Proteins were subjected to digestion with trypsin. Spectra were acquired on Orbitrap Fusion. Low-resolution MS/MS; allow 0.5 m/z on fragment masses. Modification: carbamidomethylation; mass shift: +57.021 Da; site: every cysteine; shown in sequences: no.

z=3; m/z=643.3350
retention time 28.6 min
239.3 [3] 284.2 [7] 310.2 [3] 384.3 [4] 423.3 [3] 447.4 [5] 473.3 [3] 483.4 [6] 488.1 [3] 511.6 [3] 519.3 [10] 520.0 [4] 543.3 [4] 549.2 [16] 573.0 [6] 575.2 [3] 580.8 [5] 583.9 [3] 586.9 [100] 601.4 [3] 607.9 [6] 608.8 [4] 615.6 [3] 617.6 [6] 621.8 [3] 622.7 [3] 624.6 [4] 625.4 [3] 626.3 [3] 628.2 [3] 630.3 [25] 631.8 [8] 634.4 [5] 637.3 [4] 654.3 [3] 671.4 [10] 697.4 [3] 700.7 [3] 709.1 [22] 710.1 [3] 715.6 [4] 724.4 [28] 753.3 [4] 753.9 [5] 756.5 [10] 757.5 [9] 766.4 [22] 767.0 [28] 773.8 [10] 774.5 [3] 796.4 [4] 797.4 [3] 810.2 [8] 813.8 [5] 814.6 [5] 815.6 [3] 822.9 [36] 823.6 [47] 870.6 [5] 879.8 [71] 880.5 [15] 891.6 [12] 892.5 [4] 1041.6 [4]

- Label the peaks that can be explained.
  284.2 b3, 310.2 y2, 423.3 y3, 519.3 y9++, 549.2 y14+++, 583.9 y10++, 586.9 b11++ or y15+++, 615.6 b12++, 709.1 y12++, 756.5 y6, 766.4 y13++, 810.2 b15++, 822.9 y14++, 879.8 y15++, 891.6 b8 or b16++

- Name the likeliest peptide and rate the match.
  GIIIDHIESGHGFEIYK [0.99]

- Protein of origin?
  Aspartate carbamoyltransferase regulatory subunit (B2M23_05790, A0AAC9W2N8), residues 10 to 26.